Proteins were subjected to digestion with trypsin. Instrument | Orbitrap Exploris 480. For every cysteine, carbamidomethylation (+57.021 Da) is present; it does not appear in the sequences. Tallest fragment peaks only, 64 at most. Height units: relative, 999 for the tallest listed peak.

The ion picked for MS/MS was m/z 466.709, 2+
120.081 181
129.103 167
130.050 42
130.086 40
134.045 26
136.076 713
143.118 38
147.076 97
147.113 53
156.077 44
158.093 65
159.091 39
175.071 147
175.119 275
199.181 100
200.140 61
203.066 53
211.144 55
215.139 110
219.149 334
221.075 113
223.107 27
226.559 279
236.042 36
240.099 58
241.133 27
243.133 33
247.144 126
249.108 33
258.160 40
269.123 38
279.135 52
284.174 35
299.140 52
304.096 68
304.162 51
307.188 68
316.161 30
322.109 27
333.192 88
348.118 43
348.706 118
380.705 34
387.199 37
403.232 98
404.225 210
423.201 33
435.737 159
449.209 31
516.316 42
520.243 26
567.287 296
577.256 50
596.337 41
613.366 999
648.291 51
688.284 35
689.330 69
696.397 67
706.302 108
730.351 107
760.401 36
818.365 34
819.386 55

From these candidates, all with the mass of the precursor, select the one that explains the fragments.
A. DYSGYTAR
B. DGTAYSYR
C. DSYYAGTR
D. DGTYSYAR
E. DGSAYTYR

DSYYAGTR, option C. The b and y ions that match come to 2 for A, 1 for B, 6 for C, 1 for D and 1 for E.

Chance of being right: 99%
Ions assigned: 136.076 immonium Y; 567.287 y5; 175.119 y1; 404.225 y4; 175.071 a2; 730.351 y6; 333.192 y3; 158.093 y1-NH3; 203.066 b2; 348.118 b3-H2O; 387.199 y4-NH3; 316.161 y3-NH3